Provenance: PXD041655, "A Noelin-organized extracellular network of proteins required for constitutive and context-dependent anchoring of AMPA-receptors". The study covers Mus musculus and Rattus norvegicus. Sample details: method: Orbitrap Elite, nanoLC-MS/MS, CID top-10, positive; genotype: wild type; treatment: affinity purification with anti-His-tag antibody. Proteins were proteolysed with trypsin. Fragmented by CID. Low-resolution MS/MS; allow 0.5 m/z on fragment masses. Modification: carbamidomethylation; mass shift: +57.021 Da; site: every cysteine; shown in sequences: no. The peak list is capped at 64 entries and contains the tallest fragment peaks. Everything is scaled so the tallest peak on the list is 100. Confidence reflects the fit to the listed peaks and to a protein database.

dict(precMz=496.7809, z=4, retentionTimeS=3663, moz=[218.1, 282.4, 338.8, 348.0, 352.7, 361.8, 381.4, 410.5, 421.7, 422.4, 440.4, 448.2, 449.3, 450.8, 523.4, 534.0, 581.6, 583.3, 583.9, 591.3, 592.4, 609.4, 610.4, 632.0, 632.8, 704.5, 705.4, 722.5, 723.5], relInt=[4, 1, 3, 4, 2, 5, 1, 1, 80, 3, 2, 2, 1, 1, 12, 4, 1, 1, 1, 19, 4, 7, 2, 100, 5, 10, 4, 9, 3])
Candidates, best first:
#1 ELRPLIPVLEEYKADAK | 0.90
Modifications: none; Calculated mass: 1983.1041 Da; Error: -4.8 ppm; Bonds covered: 4 of 16; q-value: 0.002; Termini: one end was not made by the enzyme; Order not fixed by the main ion series: E1-L5, P7-V8, L9-D15, A16-K17
Fragment assignments: [(632.0, "y11^2"), (421.7, "y11^3"), (591.3, "b5-H2O"), (523.4, "y14-H2O^3"), (704.5, "b6-H2O"), (722.5, "b6"), (609.4, "b5"), (361.8, "b6^2"), (534.0, "y9^2"), (592.4, "b5-H2O M+1"), (218.1, "y2"), (723.5, "b6 M+1"), (610.4, "b5 M+1")]